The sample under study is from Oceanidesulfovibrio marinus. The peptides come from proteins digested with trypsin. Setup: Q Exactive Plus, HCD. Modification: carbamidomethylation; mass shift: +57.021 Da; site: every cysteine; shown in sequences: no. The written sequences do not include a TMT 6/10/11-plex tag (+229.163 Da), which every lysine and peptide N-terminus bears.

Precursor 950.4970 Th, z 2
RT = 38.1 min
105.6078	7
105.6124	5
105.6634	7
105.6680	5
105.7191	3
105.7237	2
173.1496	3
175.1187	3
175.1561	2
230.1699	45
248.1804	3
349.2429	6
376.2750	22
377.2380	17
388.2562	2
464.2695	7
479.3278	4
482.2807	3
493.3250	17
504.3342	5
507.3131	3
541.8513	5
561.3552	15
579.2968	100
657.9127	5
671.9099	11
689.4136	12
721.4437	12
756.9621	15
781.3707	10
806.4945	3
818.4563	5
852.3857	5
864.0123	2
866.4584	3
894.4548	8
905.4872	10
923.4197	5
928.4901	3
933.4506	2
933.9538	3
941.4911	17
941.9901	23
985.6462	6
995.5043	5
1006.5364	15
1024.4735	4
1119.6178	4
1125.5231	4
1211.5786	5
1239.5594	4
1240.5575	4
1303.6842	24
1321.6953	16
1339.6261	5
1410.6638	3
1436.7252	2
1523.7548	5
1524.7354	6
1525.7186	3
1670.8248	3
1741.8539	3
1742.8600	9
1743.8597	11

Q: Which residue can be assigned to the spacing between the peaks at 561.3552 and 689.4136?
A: Between the peaks lies a gap of 128.0584, matching glutamine (Q), for which the residue mass is 128.0586.

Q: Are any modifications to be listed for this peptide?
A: Yes. Modification list: oxidation on W4.

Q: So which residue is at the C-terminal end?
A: K (lysine).

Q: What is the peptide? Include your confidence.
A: FSDW(ox)ITSEQGQK
Est. probability: 0.90

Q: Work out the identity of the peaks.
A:
| m/z | ion |
|---|---|
| 230.1699 | whole tag |
| 349.2429 | a1 |
| 376.2750 | y1 |
| 377.2380 | b1 |
| 464.2695 | b2 |
| 504.3342 | y2 |
| 561.3552 | y3 |
| 579.2968 | b3 |
| 689.4136 | y4 |
| 781.3707 | b4 |
| 818.4563 | y5 |
| 866.4584 | a5 |
| 894.4548 | b5 |
| 905.4872 | y6 |
| 941.4911 | parent-H2O 2+ |
| 941.9901 | parent-NH3 2+ |
| 995.5043 | b6 |
| 1006.5364 | y7 |
| 1119.6178 | y8 |
| 1211.5786 | b8 |
| 1303.6842 | y9-H2O |
| 1321.6953 | y9 |
| 1339.6261 | b9 |
| 1436.7252 | y10 |
| 1523.7548 | y11 |

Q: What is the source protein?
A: Tungsten ABC transporter substrate-binding protein (DQK91_04890, A0A6P1ZKL6), residues 245 to 256.

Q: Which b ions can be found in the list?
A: b1, b2, b3, b4, b5, b6, b8 and b9.

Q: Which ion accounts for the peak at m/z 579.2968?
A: That peak, m/z 579.2968, is b3: the first 3 residues (FSD), charge 1+.

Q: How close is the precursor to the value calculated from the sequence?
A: A theoretical m/z of 950.4963 puts the error at +0.8 ppm.